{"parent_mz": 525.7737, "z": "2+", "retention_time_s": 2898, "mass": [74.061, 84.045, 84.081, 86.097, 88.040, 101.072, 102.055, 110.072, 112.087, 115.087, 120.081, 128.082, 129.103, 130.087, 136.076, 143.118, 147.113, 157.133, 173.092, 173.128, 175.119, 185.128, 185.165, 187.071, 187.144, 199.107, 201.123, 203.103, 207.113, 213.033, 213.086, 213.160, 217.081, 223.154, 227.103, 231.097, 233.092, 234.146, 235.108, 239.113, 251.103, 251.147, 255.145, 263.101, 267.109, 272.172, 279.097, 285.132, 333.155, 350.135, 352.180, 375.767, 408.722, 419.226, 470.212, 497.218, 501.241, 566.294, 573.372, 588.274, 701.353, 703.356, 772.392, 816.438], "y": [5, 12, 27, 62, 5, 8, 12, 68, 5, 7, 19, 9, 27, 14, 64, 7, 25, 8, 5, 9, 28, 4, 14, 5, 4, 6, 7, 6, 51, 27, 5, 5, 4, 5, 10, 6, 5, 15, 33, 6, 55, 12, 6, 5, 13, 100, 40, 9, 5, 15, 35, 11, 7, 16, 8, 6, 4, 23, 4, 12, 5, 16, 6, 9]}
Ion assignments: y1+ +K at 147.113 | y2+ +S at 234.146 | y4+ +GQ at 419.226 | y5+ +F at 566.294 | y6+ +H at 703.356 | y6++ at 352.180 | y7+ +L at 816.438 | y7++ at 408.722 | b2+ +AY at 235.108 | y1-H2O+ at 129.103 | y1-NH3+ at 130.087 | a2+ at 207.113 | int HF at 285.132 | int FGQ at 333.155 | int HFGQ at 470.212 | imm. Q-NH3 at 84.045 | imm. K-NH3 at 84.081 | imm. L/I at 86.097 | imm. Q at 101.072 | imm. H at 110.072 | imm. F at 120.081 | imm. Y at 136.076
Peptide call: AYLHFGQSK - 99%
Mods: none
Chemical formula: C49H71N13O13
Monoisotopic mass: 1049.5294 Da
Neutral mass: 1049.533 Da

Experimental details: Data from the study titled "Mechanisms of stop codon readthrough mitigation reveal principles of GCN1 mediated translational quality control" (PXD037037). The study's record names Caenorhabditis elegans and Homo sapiens. Digestion was done with trypsin. The instrument in this experiment was Q Exactive HF; ions were fragmented by HCD.